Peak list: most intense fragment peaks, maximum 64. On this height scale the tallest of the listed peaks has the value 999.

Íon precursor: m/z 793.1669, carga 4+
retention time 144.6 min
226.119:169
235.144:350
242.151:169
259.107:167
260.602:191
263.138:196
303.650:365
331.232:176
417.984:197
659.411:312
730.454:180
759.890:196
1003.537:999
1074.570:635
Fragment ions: a2 235.144, int LQ 242.151, b2 263.138, y3 331.232, y6 659.411, y7 730.454, y10 1003.537, y11 1074.570
Candidate: VYATYTQEQVDKIVAAMALAGSEASLQLAK
Confidence: toss-up, 60%
Precursor neutral mass: 3168.638 Da

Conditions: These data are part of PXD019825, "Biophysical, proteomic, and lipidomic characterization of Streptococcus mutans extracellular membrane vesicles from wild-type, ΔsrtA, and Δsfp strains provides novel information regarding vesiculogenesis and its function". The origin of the sample is Streptococcus mutans serotype C. Recorded for this sample: material: cytoplasmic membrane; medium: Terleckyj defined medium; genotype: sfp deletion. Proteolytic enzyme: trypsin. Recorded on Q Exactive HF.